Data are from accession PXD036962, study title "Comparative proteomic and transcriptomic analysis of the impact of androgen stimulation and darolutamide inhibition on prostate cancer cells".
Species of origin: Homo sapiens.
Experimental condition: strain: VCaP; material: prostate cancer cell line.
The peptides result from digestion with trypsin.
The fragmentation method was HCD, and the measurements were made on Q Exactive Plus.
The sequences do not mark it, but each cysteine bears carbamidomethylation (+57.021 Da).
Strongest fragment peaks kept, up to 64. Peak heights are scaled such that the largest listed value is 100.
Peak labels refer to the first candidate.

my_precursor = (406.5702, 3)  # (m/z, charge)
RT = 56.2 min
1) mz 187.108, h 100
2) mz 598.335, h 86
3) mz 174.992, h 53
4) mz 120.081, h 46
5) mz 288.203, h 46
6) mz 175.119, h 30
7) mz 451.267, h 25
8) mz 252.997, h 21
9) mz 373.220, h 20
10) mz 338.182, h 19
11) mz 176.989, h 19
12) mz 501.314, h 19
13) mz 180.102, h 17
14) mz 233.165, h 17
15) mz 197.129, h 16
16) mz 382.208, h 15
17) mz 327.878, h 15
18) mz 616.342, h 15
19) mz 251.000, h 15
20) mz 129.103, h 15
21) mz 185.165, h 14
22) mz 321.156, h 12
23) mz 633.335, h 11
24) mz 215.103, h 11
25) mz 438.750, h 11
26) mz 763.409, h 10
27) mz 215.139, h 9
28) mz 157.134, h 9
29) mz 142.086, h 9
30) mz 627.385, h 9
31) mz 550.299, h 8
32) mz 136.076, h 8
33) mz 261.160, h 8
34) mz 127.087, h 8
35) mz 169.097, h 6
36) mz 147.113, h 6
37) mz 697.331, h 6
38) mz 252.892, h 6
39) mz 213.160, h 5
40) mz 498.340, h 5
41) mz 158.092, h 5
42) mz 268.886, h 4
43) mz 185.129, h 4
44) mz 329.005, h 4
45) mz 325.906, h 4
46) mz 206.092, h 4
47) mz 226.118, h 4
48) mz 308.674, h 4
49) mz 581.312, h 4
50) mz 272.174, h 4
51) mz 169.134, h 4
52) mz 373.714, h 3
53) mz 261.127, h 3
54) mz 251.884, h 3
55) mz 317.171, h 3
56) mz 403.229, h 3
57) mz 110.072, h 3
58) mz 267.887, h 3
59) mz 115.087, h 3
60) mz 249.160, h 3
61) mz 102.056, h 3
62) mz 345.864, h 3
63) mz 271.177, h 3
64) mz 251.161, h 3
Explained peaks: y1 = 175.119, y3 = 373.220, y4 = 501.314, y4^2+ = 251.161, y5 = 616.342, y5^2+ = 308.674, y6 = 763.409, y6^2+ = 382.208, y7^2+ = 438.750, y1-NH3 = 158.092, y5-H2O = 598.335, a1 = 102.056, a2 = 215.139, immonium F = 120.081
Rank 1: EIVLFDKPTR, tentative, 50%; ELVLFDKPTR, tentative, 50%
Mass alone cannot separate the I and L versions.
Precursor neutral mass: 1216.689 Da